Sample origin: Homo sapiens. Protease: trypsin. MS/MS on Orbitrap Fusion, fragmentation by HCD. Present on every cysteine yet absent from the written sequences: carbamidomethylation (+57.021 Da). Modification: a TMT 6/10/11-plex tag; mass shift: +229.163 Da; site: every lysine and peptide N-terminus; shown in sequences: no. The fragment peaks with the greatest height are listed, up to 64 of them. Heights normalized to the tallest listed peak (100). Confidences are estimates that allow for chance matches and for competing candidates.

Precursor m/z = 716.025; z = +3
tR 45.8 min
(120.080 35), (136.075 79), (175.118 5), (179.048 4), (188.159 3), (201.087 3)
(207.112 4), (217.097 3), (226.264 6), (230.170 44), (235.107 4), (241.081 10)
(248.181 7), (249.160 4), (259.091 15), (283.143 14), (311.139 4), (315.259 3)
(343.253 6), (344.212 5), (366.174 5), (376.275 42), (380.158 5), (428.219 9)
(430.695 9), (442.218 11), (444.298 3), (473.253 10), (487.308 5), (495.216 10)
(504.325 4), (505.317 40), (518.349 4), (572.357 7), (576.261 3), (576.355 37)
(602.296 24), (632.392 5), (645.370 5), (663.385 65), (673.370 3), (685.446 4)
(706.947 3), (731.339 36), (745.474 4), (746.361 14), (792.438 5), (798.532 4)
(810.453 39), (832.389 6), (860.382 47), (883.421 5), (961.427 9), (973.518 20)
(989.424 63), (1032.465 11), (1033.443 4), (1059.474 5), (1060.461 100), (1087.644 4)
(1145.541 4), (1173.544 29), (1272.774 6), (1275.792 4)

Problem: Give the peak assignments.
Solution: 120.08 = immonium F; 136.08 = immonium Y; 201.09 = internal EA; 207.11 = internal FS-CO; 217.10 = internal FS-H2O; 230.17 = intact tag; 235.11 = internal FS; 241.08 = internal EE-H2O; 259.09 = internal EE; 283.14 = internal YF-CO; 311.14 = internal YF; 344.21 = b1; 376.28 = y1; 473.25 = b2; 487.31 = y2-H2O; 505.32 = y2; 576.36 = y3; 602.30 = b3; 645.37 = y4-H2O; 663.39 = y4; 731.34 = b4; 792.44 = y5-H2O; 810.45 = y5; 832.39 = a5; 860.38 = b5; 961.43 = a6; 973.52 = y6; 989.42 = b6; 1032.47 = a7; 1060.46 = b7; 1173.54 = b8

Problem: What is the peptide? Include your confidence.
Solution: NEEEEEAIYFSAEK
Assignment confidence: near certain
Runners-up: none

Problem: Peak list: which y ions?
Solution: y1, y2, y3, y4, y5 and y6.